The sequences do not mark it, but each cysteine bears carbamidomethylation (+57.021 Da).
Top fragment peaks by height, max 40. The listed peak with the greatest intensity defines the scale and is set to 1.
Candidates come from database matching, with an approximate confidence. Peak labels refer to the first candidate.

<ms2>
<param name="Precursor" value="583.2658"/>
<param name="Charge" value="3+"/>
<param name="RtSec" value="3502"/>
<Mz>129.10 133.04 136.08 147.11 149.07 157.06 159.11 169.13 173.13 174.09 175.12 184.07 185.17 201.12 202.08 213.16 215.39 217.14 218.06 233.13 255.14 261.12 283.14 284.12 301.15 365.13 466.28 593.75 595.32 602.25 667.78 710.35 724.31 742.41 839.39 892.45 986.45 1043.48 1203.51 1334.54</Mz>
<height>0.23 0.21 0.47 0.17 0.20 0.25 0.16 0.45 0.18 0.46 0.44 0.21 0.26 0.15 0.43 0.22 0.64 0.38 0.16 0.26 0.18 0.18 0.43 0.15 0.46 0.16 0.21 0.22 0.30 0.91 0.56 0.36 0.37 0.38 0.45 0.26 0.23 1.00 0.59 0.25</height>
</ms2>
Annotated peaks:
* 133.04 = imm. C(cam)
* 136.08 = imm. Y
* 174.09 = a2
* 175.12 = y1
* 184.07 = b2-18
* 185.17 = int(VL-28)
* 202.08 = b2
* 213.16 = int(VL)
* 218.06 = int(CG)
* 283.14 = b3-18
* 284.12 = b3-17
* 301.15 = b3
* 365.13 = int(CGF)
* 466.28 = y3
* 593.75 = y9-17^2
* 595.32 = y4
* 602.25 = y9^2
* 667.78 = y10^2
* 710.35 = y5
* 724.31 = y11^2
* 839.39 = y6
* 986.45 = y7
* 1043.48 = y8
* 1203.51 = y9
* 1334.54 = y10
Proposed peptide: NSVLMCGFEDEYKR
Est. probability: 99%
Modified residues: only the fixed ones
Formula: C74H114N20O25S2
Mass error: +2.9 ppm
Bond coverage: 11 of 13
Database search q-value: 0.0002
Measured neutral mass: 1746.776 Da
Stretches of unproven order: N1-S2, Y12-K13

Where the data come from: Protease for the digest: trypsin. MS instrument: Q Exactive HF-X | fragmentation: HCD.